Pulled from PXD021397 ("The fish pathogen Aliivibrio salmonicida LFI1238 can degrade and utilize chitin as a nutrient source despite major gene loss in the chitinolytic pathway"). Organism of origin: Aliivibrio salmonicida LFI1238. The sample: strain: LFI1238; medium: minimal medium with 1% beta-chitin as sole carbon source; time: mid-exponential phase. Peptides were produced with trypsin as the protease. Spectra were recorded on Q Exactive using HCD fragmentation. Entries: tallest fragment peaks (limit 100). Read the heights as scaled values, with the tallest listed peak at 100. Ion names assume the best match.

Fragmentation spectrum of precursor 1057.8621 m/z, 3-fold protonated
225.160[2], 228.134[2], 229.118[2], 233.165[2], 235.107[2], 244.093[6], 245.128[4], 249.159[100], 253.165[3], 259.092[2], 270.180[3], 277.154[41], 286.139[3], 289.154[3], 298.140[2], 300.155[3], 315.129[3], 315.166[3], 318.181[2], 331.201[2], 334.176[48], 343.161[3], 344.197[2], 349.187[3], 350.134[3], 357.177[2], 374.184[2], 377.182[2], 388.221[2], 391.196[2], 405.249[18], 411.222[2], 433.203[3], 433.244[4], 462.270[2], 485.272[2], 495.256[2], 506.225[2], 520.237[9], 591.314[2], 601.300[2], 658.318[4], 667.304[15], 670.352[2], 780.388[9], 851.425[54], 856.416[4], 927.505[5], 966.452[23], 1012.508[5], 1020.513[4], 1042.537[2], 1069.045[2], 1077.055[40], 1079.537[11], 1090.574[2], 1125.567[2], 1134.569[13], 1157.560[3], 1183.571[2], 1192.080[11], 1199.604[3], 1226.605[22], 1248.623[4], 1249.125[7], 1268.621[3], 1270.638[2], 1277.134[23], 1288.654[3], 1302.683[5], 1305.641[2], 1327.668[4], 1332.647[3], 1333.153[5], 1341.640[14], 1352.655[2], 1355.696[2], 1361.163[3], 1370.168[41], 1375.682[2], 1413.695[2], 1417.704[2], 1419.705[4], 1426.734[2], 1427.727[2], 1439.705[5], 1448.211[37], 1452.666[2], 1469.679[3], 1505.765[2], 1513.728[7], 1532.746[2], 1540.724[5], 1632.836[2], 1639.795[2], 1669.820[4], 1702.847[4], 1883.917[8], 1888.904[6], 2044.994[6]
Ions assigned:
229.118,internal-ID
235.107,internal-FS
244.093,internal-QD
245.128,internal-PF
249.159,a2
259.092,y2-H2O
270.180,internal-IGV
277.154,b2
286.139,internal-VGE
300.155,internal-EGI
315.129,internal-AQD
318.181,internal-FVA
334.176,b3
343.161,internal-GVGE
344.197,internal-PFV
357.177,internal-GEGI
405.249,a4
433.203,y3
433.244,b4
520.237,y4
601.300,b6-H2O
658.318,b7-H2O
667.304,y5
780.388,y6
851.425,y7
966.452,y8
1020.513,y17²⁺
1077.055,y18²⁺
1079.537,y9
1125.567,y19-H2O²⁺
1134.569,y19²⁺
1183.571,y20-NH3²⁺
1192.080,y20²⁺
1226.605,y10
1248.623,y21²⁺
1249.125,y21²⁺ isotope
1268.621,y22-NH3²⁺
1270.638,b12-H2O
1277.134,y22²⁺
1288.654,b12
1332.647,y23-H2O²⁺
1333.153,y23-NH3²⁺
1341.640,y11
1419.705,y25²⁺
1452.666,y12-NH3
1469.679,y12
1540.724,y13
1639.795,y14
1883.917,y16
Best candidate: YIGVGEGIDDLRPFVAQDFIDALFSREE [0.99]
Modified residues: none | Elemental formula: C144H215N35O46 | Theoretical neutral mass: 3170.5560 Da | Mass error: +2.7 ppm | Intensity explained: 72% | Bond coverage: 22 of 27 | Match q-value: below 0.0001 | Organism: Aliivibrio salmonicida | Measured neutral mass: 3170.564 Da | Order taken from the database: Y1-I2, G5-E6, P13-F14, R26-E28